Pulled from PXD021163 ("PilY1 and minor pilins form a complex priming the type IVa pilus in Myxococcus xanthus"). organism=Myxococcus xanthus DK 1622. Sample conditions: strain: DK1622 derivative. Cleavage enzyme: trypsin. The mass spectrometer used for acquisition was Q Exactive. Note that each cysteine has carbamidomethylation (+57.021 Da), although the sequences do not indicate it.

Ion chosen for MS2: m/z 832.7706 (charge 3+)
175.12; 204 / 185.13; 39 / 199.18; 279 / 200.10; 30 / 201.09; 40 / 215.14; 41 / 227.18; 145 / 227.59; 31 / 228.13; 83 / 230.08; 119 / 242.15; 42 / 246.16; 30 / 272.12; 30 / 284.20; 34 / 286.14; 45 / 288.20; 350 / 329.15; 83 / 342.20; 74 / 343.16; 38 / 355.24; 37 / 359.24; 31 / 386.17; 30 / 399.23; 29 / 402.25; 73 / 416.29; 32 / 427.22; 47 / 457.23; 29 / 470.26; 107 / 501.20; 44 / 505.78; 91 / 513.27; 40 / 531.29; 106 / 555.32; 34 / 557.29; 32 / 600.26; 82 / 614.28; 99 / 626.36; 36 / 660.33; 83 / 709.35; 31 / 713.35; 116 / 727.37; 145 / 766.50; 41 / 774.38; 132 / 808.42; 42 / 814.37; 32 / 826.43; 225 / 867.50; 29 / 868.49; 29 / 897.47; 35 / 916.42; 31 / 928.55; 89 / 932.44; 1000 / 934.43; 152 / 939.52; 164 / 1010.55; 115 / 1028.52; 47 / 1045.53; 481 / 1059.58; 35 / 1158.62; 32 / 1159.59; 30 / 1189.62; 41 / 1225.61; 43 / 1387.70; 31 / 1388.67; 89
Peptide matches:
1. LLDDGAAAVIAVDNLITGNEENLR - 99%
Mods: none | Formula: C106H178N30O39 | Calculated monoisotopic mass: 2495.2867 Da | Error: +1.3 ppm | Intensity explained: 72% | Bond coverage: 17 of 23 | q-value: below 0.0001 | Protein match: NAD-dependent epimerase/dehydratase family protein (MXAN_3506, Q1D6M3) | Protein positions: 23-46 | Organism: Myxococcus xanthus
Fragment annotation: 932.44: y(8)+, 1045.53: y(9)+, 288.20: y(2)+, 199.18: a(2)+, 826.43: b(9)+, 175.12: y(1)+, 939.52: b(10)+, 727.37: b(8)+, 227.18: b(2)+, 774.38: y(6)+, 230.08: DN internal, 1010.55: b(11)+, 531.29: y(4)+, 329.15: VDN internal, 228.13: NL internal, 660.33: y(5)+, 342.20: b(3)+, 402.25: y(3)+, 286.14: AVD internal, 242.15: AAV internal, 808.42: b(9)-H2O+, 215.14: IT internal, 185.13: IA internal, 343.16: DNL internal, 355.24: AAVI internal, 284.20: AVI internal, 814.37: y(7)-NH3+, 1158.62: y(10)+, 709.35: b(8)-H2O+, 1387.70: y(12)+, 200.10: GAA internal, 457.23: b(4)+